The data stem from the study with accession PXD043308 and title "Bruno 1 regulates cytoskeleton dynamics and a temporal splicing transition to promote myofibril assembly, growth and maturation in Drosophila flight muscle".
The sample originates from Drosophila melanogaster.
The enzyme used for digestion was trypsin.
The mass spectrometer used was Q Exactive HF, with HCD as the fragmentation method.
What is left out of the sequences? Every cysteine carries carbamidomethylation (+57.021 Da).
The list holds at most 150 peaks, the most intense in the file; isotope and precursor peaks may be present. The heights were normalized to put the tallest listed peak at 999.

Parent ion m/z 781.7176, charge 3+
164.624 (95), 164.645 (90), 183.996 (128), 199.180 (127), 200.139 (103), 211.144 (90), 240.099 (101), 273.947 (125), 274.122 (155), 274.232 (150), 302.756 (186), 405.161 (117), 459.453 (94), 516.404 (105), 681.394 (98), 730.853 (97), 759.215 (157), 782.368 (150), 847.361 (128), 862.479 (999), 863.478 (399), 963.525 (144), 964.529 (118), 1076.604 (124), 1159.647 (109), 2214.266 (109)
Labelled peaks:
- 862.479: y8
- 963.525: y9 +T
- 1076.604: y10 +L
- 274.122: b2 +LC
- 405.161: b3 +M
- 847.361: b7
- 211.144: internal PL
- 863.478: y8 isotope
- 964.529: y9 isotope
Candidate: LCMVDDLYEQLTPLATAYAR [90%]
Modifications: only the fixed ones | Elemental formula: C103H163N25O33S2 | Matched intensity: 53% | Bonds covered: 6 of 19 | Neutral mass: 2342.131 Da | Order not shown by the fragments: L1-C2, V4-L7, Y8-Q10, P13-R20